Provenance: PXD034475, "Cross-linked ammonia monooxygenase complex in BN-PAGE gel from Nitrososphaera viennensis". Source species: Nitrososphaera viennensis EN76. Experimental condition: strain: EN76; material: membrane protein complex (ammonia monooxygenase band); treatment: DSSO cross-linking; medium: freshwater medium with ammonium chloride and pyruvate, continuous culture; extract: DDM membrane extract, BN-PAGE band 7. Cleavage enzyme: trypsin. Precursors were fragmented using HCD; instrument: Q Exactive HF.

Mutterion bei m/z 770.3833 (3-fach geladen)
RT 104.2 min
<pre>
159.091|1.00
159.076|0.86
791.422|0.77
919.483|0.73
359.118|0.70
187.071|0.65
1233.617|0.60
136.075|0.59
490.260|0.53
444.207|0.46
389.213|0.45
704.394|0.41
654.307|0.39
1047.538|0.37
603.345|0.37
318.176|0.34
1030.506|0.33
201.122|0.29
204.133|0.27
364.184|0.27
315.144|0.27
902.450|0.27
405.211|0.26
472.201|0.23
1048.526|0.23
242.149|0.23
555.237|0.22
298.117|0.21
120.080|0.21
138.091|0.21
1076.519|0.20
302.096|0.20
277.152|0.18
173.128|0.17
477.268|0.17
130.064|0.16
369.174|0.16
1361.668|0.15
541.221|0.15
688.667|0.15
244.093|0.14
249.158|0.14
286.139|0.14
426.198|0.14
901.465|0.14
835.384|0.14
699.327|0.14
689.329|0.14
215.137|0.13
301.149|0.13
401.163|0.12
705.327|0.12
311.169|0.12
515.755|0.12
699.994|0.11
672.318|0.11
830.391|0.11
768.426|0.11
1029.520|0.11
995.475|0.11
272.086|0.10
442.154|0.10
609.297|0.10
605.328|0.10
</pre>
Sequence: DADGITVYLQWQQSTLTANGK
ID confidence: 0.99
PTMs: none; Precursor error: -2.4 ppm; Matched intensity: 83%; Bond coverage: 17 of 20; From protein: Uncharacterized protein (NVIE_016740, A0A060HS03); Protein positions: 1140-1160; Precursor neutral mass: 2308.128 Da
Interpreted peaks:
136.075 Y immonium
159.076 a2
159.091 W immonium
173.128 TV-CO internal
187.071 b2
201.122 TV internal
204.133 y2
215.137 IT internal
242.149 LQ internal
244.093 ADG internal
249.158 YL-CO internal
277.152 YL internal
286.139 DGI internal
301.149 y3-NH3
302.096 b3
315.144 QW internal
318.176 y3
359.118 b4
364.184 TVY internal
389.213 y4
405.211 YLQ internal
444.207 a5
472.201 b5
477.268 ITVY internal
490.260 y5
515.755 y10-NH3^2
555.237 b6-H2O
603.345 y6
654.307 b7-H2O
672.318 b7
704.394 y7
791.422 y8
835.384 b8
901.465 y9-H2O
902.450 y9-NH3
919.483 y9
1029.520 y10-H2O
1030.506 y10-NH3
1047.538 y10
1048.526 a10
1076.519 b10
1233.617 y11
1361.668 y12